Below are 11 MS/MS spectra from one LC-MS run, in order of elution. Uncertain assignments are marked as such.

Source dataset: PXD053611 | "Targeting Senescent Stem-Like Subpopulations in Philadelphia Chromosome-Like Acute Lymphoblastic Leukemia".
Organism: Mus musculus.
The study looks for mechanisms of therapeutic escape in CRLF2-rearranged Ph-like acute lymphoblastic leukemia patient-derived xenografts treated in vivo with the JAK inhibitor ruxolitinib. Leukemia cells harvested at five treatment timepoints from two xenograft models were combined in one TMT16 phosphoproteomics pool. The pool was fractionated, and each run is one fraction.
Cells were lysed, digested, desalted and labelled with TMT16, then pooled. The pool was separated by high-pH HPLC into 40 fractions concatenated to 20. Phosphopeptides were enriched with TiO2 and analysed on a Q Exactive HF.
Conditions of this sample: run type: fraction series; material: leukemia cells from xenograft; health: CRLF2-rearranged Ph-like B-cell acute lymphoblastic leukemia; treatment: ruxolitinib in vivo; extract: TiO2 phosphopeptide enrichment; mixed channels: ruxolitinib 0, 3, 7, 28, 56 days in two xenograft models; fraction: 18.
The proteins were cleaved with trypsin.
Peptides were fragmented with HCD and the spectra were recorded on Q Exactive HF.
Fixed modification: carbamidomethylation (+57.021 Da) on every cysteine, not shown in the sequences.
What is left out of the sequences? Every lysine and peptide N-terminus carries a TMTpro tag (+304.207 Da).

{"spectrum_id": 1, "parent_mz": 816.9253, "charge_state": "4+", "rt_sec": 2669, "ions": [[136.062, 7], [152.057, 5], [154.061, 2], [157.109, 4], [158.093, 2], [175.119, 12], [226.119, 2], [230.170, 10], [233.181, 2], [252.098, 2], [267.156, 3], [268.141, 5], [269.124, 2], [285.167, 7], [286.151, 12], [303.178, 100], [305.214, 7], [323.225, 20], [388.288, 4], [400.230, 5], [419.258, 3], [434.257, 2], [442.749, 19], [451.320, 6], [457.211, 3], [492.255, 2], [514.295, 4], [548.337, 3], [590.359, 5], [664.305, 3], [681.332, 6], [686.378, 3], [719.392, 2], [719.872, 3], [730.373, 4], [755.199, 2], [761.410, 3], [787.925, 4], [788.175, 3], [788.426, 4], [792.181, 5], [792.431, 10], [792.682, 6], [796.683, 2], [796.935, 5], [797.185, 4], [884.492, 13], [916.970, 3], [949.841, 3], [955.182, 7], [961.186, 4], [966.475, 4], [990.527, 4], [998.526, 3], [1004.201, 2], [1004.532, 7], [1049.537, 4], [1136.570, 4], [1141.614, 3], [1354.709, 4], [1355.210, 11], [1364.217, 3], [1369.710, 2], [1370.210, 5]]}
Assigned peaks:
175.119,y1+ +R
303.178,y2+ +Q
492.255,y8++
719.872,y13++
1141.614,y18++
761.410,y18+++
434.257,b1+ +E
590.359,b2+ +R
157.109,y1-H2O+
158.093,y1-NH3+
285.167,y2-H2O+
286.151,y2-NH3+
966.475,y8-NH3+
884.492,b5-H3PO4+
442.749,b5-H3PO4++
792.181,p-H3PO4++++
226.119,PQ internal
681.332,PPRTND internal
305.214,cleaved tag
792.431,p-H3PO4++++ iso1
792.682,p-H3PO4++++ iso2
Peptide call: ERPQS(ph)PGKQESPGITPPRTNDQR picked at isotope +1 [90%]
Molecular formula: C122[13C]14H226N39[15N]4O47P | Monoisotopic mass: 3262.6705 Da | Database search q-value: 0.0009 | Organism: Mus musculus

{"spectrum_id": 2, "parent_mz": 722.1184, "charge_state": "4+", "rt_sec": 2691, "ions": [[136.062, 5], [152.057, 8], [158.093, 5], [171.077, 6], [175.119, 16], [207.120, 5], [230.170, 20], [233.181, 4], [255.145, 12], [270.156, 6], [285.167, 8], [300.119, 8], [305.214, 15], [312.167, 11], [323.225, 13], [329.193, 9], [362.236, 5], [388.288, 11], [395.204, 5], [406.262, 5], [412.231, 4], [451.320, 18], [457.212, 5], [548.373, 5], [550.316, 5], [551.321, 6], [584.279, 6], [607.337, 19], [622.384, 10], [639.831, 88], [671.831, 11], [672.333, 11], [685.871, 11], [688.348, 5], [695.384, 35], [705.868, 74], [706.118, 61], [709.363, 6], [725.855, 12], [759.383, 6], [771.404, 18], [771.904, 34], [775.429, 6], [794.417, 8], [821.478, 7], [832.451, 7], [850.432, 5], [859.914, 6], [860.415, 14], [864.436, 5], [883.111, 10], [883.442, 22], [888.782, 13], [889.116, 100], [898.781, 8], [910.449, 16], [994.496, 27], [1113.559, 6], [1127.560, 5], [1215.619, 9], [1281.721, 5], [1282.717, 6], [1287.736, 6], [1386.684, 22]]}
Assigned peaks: -
Peptide call: none found

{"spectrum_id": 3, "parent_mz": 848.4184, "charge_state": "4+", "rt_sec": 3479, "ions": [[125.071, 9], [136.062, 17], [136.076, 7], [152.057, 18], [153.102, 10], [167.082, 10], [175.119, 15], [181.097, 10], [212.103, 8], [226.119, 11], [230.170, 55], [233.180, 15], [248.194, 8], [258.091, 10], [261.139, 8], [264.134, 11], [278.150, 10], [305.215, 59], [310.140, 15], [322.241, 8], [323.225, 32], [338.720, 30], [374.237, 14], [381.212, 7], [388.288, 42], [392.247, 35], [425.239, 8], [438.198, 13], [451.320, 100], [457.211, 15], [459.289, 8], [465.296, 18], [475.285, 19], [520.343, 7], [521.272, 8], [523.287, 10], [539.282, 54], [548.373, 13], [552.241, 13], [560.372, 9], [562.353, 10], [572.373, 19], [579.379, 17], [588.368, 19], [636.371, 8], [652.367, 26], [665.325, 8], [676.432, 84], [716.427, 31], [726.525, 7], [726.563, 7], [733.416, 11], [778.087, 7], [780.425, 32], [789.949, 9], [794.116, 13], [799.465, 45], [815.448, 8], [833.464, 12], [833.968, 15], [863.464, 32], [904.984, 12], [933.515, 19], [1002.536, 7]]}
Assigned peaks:
451.320,y1+ +K
579.379,y2+ +Q
676.432,y3+ +P
338.720,y3++
933.515,y5+ +PC
392.247,b1+ +S
539.282,b2+ +M(ox)
652.367,b3+ +L
780.425,b4+ +Q
562.353,y2-NH3+
1002.536,y6-H3PO4+
789.949,y9-H3PO4++
833.464,y10-H3PO4++
475.285,b2-CH4SO+
521.272,b2-H2O+
588.368,b3-CH4SO+
716.427,b4-CH4SO+
863.464,b5-H3PO4+
310.140,PPD internal
438.198,PPDQ internal
552.241,PPDQN internal
665.325,PPDQNL internal
305.215,cleaved tag
833.968,y10-H3PO4++ iso1
Peptide call: SM(ox)LQT(ph)PPDQNLSGSKS(ph)PCPQK picked at isotope +2 [90%]; else SM(ox)LQT(ph)PPDQNLSGS(ph)KSPCPQK picked at isotope +2 [5%]
The doubt is over which residue is modified.
Molecular formula: C119[13C]21H235N31[15N]6O50P2S2 | Monoisotopic mass: 3387.6427 Da | Organism: Mus musculus

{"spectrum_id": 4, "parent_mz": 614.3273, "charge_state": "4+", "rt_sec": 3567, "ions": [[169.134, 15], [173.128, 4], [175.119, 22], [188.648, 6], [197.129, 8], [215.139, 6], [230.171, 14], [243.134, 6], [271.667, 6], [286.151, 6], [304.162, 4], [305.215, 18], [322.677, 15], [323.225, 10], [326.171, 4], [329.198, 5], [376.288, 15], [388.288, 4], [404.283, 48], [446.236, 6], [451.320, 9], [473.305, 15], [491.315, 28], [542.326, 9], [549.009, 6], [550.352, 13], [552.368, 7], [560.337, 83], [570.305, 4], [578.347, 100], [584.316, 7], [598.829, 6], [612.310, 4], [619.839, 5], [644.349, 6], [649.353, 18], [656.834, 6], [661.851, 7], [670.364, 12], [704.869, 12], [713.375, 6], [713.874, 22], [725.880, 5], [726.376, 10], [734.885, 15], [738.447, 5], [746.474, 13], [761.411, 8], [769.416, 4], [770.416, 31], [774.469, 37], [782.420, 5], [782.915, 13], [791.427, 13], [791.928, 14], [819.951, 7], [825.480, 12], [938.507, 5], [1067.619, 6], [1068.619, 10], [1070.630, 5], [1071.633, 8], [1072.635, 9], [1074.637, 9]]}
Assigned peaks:
175.119,y1+ +R
304.162,y2+ +E
644.349,y5+ +PSR
322.677,y5++
404.283,b1+ +V
491.315,b2+ +S
578.347,b3+ +S
774.469,b5+ +PV
286.151,y2-H2O+
570.305,y9-H3PO4++
619.839,y10-H3PO4++
670.364,y11-H3PO4++
734.885,y12-H3PO4++
791.427,y13-H3PO4++
473.305,b2-H2O+
560.337,b3-H2O+
376.288,a1+
550.352,a3+
746.474,a5+
169.134,PV-CO internal
197.129,PV internal
215.139,LE-CO internal
243.134,LE internal
305.215,cleaved tag
791.928,y13-H3PO4++ iso1
Peptide call: VSSPVLETVQQRT(ph)PSRER picked at isotope +1 [98%]
Molecular formula: C94[13C]7H175N30[15N]2O36P | Monoisotopic mass: 2452.2760 Da | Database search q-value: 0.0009 | Organism: Mus musculus

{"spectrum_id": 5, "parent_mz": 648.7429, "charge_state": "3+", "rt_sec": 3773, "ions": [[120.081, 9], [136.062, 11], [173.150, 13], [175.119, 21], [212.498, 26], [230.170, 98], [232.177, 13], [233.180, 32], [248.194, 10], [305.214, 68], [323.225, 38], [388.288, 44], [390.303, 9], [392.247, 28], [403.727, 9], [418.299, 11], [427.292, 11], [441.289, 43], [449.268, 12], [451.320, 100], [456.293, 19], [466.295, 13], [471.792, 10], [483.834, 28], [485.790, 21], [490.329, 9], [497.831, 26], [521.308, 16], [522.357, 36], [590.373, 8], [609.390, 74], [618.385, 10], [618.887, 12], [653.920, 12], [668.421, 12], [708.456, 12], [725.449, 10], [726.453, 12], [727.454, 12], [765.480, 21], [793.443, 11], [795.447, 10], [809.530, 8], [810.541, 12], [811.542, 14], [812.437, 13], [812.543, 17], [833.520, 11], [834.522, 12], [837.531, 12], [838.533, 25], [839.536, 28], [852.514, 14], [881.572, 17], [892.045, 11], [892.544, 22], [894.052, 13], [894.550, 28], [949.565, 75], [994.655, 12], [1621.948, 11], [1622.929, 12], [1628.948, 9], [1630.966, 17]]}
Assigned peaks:
451.320,y1+ +K
522.357,y2+ +A
609.390,y3+ +S
708.456,y4+ +V
765.480,y5+ +G
852.514,y6+ +S
949.565,y7+ +P
392.247,b1+ +S
449.268,b2+ +G
881.572,b3+ +K
441.289,b3++
994.655,b4+ +L
497.831,b4++
618.385,b7++ +PSG
305.214,cleaved tag
618.887,b7++ iso1
Peptide call: SGKLPSGVSAK picked at isotope +1 [99%]
Molecular formula: C68[13C]21H154N16[15N]6O24 | Monoisotopic mass: 1942.2033 Da | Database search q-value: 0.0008 | Organism: Mus musculus

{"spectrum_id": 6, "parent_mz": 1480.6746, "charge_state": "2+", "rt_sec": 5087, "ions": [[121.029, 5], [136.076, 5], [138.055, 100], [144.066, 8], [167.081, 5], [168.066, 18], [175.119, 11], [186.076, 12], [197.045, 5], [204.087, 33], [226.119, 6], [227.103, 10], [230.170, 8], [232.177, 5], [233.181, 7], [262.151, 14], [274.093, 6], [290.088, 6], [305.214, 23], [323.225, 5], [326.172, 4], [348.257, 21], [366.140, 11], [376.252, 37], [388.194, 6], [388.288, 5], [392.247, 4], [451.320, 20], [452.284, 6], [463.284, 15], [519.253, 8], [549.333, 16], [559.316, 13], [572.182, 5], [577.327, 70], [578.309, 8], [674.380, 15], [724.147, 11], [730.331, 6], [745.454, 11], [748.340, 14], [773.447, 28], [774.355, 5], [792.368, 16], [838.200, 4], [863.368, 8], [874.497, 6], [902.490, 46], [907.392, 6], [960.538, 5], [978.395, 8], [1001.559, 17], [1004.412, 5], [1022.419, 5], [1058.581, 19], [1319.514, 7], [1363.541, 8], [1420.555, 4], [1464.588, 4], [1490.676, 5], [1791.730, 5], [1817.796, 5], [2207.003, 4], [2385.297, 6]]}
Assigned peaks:
175.119,y1+ +R
262.151,y2+ +S
376.252,b1+ +A
463.284,b2+ +S
577.327,b3+ +N
674.380,b4+ +P
773.447,b5+ +V
902.490,b6+ +E
1001.559,b7+ +V
1058.581,b8+ +G
519.253,y5-H3PO4+
792.368,y7-H3PO4+
907.392,y8-H3PO4+
1022.419,y9-H3PO4+
1363.541,y12-H3PO4+
1464.588,y13-H3PO4+
559.316,b3-H2O+
348.257,a1+
549.333,a3+
745.454,a5+
874.497,a6+
227.103,PE internal
326.172,PVE internal
572.182,PEDDD internal
305.214,cleaved tag
Peptide call: ASNPVEVGIQVTPEDDDCLSTS(ph)SR [55%]; else ASNPVEVGIQVTPEDDDCLS(ph)TSSR [30%]; else ASNPVEVGIQVTPEDDDCLST(ph)SSR [10%]
The doubt is over which residue is modified.
Organism: Mus musculus

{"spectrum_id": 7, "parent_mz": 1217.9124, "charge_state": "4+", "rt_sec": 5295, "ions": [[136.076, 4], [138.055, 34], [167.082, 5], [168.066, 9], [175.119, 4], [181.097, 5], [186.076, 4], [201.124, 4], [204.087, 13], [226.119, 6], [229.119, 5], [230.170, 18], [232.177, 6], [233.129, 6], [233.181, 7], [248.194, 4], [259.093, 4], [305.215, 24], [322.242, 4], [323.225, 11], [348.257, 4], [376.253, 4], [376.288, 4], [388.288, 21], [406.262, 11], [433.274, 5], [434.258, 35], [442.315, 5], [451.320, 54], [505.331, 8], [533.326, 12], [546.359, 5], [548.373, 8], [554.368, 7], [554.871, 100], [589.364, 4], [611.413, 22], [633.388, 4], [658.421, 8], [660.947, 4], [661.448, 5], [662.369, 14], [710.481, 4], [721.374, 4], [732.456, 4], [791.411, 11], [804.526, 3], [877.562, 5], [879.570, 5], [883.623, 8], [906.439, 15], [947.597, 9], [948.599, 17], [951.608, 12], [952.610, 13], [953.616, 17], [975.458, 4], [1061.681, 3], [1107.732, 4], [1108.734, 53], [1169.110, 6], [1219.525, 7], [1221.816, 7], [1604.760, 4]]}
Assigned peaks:
451.320,y1+ +K
883.623,y2+ +K
442.315,y2++
1108.734,y4+ +PQ
554.871,y4++
546.359,y4-NH3++
658.421,PQK internal
305.215,cleaved tag
Peptide call: LTDPGLSSLSALSSQVAN(deam)LPNTVQHMLLSDALT(ph)PQKK [15%]; else LTDPGLSSLSALSSQVANLPN(deam)TVQHMLLSDALT(ph)PQKK [15%]

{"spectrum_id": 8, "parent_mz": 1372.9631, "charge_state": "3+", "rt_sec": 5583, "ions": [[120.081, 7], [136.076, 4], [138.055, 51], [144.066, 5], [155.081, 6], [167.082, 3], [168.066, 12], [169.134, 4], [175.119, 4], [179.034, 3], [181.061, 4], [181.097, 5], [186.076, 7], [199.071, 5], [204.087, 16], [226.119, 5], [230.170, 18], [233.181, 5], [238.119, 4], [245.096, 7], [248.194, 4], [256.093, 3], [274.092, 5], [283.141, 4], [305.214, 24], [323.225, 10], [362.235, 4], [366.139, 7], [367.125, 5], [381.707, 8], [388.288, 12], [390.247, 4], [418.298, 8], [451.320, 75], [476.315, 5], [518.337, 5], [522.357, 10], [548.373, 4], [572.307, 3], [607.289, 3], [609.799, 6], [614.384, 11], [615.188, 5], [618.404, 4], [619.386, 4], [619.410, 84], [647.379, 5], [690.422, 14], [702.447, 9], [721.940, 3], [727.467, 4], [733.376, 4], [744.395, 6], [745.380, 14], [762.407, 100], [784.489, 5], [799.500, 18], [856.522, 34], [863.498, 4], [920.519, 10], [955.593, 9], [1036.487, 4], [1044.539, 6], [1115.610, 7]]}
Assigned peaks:
451.320,y1+ +K
522.357,y2+ +A
619.410,y3+ +P
863.498,y5+ +PM(ox)
920.519,y6+ +G
362.235,b1+ +G
518.337,b2+ +R
647.379,b3+ +E
762.407,b4+ +D
381.707,b4++
1044.539,b7+ +PGQ
572.307,b8++ +V
702.447,y4-CH4SO+
799.500,y5-CH4SO+
856.522,y6-CH4SO+
955.593,y7-CH4SO+
744.395,b4-H2O+
745.380,b4-NH3+
619.386,a3+
155.081,PG internal
245.096,PM(ox) internal
283.141,PGQ internal
120.081,F immonium
305.214,cleaved tag
Peptide call: GREDPGQVSSFFNSEEAES(ph)GEDEDIVGPM(ox)PAK picked at isotope +2 [45%]; else GREDPGQVSSFFNS(ph)EEAESGEDEDIVGPM(ox)PAK picked at isotope +2 [20%]; else GREDPGQVSS(ph)FFNSEEAESGEDEDIVGPM(ox)PAK picked at isotope +2 [10%]; else GREDPGQVS(ph)SFFNSEEAESGEDEDIVGPM(ox)PAK picked at isotope +2 [5%]
The doubt is over which residue is modified.

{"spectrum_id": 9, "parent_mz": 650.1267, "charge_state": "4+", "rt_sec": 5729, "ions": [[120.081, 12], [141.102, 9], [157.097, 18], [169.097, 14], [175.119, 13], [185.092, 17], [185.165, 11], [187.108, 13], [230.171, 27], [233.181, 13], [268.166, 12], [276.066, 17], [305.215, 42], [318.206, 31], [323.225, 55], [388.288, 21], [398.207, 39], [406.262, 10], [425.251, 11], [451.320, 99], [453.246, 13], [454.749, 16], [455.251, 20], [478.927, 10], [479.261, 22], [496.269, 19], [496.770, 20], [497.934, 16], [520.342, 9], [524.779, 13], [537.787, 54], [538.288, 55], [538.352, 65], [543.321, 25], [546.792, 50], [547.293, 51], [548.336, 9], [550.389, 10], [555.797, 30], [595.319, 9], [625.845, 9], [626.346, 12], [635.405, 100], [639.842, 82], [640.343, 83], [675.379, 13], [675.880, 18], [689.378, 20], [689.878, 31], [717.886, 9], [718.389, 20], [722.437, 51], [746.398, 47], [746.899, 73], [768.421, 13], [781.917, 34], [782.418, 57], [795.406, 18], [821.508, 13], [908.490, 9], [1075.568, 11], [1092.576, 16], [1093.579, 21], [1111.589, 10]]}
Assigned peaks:
451.320,y1+ +K
538.352,y2+ +S
635.405,y3+ +P
318.206,y3++
722.437,y4+ +S
821.508,y5+ +V
406.262,b1+ +T
543.321,b2+ +H
795.406,b4+ +HD
398.207,b4++
908.490,b5+ +L
454.749,b5++
555.797,b7++ +TT
639.842,b9++ +PA
689.378,b10++ +V
717.886,b11++ +G
478.927,b11+++
746.398,b12++ +G
497.934,b12+++
781.917,b13++ +A
520.342,y2-H2O+
496.269,b6-H2O++
1092.576,b7-H2O+
546.792,b7-H2O++
595.319,b8-H2O++
141.102,PA-CO internal
157.097,VG internal
169.097,PA internal
185.092,SP internal
187.108,VS internal
268.166,PAV internal
453.246,PAVGGA internal
305.215,cleaved tag
455.251,b5++ iso1
479.261,b11+++ iso1
496.770,b6-H2O++ iso1
547.293,b7-H2O++ iso1
640.343,b9++ iso1
689.878,b10++ iso1
718.389,b11++ iso1
746.899,b12++ iso1
782.418,b13++ iso1
1093.579,b7-H2O+ iso1
Peptide call: THHDLTTPAVGGAVLVSPSK picked at isotope +2 [99%]
Molecular formula: C103[13C]14H193N27[15N]4O34 | Monoisotopic mass: 2594.4677 Da | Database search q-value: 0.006 | Organism: Mus musculus

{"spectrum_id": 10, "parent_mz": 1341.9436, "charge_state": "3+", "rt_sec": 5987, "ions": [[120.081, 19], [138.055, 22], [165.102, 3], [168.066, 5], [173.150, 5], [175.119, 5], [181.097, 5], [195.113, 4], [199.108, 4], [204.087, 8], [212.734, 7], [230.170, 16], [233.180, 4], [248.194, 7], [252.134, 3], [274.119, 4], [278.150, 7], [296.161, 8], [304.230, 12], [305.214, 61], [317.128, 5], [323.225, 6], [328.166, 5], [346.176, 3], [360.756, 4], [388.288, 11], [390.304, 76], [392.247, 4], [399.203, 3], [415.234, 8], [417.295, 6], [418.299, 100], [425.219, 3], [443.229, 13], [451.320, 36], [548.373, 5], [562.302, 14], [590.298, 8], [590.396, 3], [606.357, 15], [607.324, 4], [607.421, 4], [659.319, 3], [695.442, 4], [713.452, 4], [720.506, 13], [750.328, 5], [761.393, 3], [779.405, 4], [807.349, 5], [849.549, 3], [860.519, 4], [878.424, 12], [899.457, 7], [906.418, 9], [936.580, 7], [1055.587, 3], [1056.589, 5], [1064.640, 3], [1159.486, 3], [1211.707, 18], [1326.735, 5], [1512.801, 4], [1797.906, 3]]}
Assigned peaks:
451.320,y1+ +K
607.421,y2+ +R
720.506,y3+ +L
360.756,y3++
849.549,y4+ +E
936.580,y5+ +S
1064.640,y6+ +Q
1211.707,y7+ +F
606.357,y7++
1326.735,y8+ +D
1512.801,y10+ +GE
1797.906,y13+ +NGN
899.457,y13++
418.299,b1+ +L
713.452,b4+ +PPT
860.519,b5+ +F
590.396,y2-NH3+
695.442,b4-H2O+
390.304,a1+
181.097,PT-H2O internal
195.113,PP internal
199.108,PT internal
278.150,PPT-H2O internal
296.161,PPT internal
317.128,CGV internal
328.166,PTF-H2O internal
346.176,PTF internal
443.229,PPTF internal
590.298,PPTFF internal
750.328,PPTFFC internal
120.081,F immonium
305.214,cleaved tag
Peptide call: LPPTFFCGVCS(ph)DTDEDNGNGEDFQSELRK picked at isotope +1 [60%]; else LPPTFFCGVCSDT(ph)DEDNGNGEDFQSELRK picked at isotope +1 [30%]
The doubt is over which residue is modified.
Organism: Mus musculus

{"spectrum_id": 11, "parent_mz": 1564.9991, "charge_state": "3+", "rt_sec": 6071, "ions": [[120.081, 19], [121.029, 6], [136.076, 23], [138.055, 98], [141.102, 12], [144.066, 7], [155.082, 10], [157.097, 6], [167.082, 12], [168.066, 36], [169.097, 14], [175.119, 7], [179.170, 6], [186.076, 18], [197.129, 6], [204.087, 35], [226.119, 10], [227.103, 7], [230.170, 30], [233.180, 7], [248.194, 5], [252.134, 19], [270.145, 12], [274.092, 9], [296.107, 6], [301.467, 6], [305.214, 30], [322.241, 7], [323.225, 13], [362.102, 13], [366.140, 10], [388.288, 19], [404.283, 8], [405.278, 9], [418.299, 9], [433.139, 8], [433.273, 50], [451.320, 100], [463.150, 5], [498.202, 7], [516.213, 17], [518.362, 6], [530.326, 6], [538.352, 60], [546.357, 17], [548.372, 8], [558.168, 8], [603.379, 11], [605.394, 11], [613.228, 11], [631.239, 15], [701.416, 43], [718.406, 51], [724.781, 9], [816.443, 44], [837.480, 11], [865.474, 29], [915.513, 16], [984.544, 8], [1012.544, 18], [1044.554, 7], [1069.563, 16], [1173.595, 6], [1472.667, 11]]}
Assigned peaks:
451.320,y1+ +K
538.352,y2+ +S
701.416,y3+ +Y
816.443,y4+ +D
915.513,y5+ +V
1044.554,y6+ +E
1173.595,y7+ +E
433.273,b1+ +Q
546.357,b2+ +L
603.379,b3+ +G
718.406,b4+ +D
865.474,b5+ +F
1012.544,b6+ +F
1069.563,b7+ +G
1472.667,y10-H3PO4+
405.278,a1+
518.362,a2+
837.480,a5+
984.544,a6+
141.102,PA-CO internal
169.097,PA internal
252.134,PAT-H2O internal
270.145,PAT internal
362.102,MDD internal
433.139,DDMA internal
463.150,TMDD internal
516.213,PATMD internal
631.239,PATMDD internal
120.081,F immonium
136.076,Y immonium
305.214,cleaved tag
Peptide call: QLGDFFGM(ox)SNSYAECYPATMDDMAVDS(ph)DEEVDYSK picked at isotope +1 [30%]; else QLGDFFGM(ox)S(ph)NSYAECYPATMDDMAVDSDEEVDYSK picked at isotope +1 [15%]; else QLGDFFGM(ox)SNS(ph)YAECYPATMDDMAVDSDEEVDYSK picked at isotope +1 [10%]; else QLGDFFGMS(ph)NSYAECYPATMDDM(ox)AVDSDEEVDYSK picked at isotope +1 [10%]
The doubt is over which residue is modified.